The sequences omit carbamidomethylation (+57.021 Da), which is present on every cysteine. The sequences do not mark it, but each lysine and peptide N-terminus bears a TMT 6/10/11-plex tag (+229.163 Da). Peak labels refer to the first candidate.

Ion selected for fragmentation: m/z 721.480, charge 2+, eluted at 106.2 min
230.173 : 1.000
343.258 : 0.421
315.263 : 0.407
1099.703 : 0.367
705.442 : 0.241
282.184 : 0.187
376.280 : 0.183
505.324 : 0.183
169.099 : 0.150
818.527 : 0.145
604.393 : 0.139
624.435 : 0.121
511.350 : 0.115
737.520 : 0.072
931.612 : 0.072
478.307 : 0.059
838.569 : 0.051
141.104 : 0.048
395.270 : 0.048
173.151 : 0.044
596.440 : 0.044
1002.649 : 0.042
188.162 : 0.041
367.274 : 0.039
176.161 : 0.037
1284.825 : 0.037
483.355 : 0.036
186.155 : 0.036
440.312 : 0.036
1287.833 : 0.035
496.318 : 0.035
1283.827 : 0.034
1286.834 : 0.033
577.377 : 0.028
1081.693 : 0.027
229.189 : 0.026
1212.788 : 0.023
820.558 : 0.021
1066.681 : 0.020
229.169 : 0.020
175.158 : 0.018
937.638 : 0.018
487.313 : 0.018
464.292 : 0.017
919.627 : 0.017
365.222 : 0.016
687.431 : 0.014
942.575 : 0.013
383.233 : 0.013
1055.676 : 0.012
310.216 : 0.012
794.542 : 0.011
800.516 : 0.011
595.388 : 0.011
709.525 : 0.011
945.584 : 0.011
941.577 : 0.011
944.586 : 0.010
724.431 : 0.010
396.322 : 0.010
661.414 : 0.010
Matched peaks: cleaved tag = 230.17; b1 = 343.26; a1 = 315.26; y8 = 1099.70; y4 = 705.44; internal-PAL = 282.18; y1 = 376.28; y2 = 505.32; internal-PA = 169.10; y5 = 818.53; y3 = 604.39; b4 = 624.44; b3 = 511.35; b5 = 737.52; y6 = 931.61; b6 = 838.57; internal-PA-CO = 141.10; internal-PALL = 395.27; a4 = 596.44; y7 = 1002.65; a3 = 483.36; b2 = 440.31; internal-PALLT = 496.32; y8-H2O = 1081.69; b6-H2O = 820.56; b8 = 1066.68; b7 = 937.64; y2-H2O = 487.31; b7-H2O = 919.63; y4-H2O = 687.43; y5-H2O = 800.52; internal-PALLTV = 595.39; a5 = 709.53
Proposed sequence: LPALLTVEK
Conf.: very high
Mods: only the fixed ones; Elemental formula: C62[13C]8H122N12[15N]2O17; Monoisotopic mass: 1440.9321 Da; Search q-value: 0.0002; Organism: Desulfitobacterium hafniense; Order not shown by the fragments: none

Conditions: In terms of species, the sample is from Desulfitobacterium hafniense DCB-2. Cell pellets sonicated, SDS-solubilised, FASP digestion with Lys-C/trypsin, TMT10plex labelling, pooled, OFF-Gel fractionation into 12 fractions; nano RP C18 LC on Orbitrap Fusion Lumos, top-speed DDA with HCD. The sample: strain: DCB-2; material: cells; extract: OFF-Gel peptide fraction; fraction: 07. Digest: trypsin. Note that the data were acquired on Orbitrap Fusion Lumos with HCD fragmentation.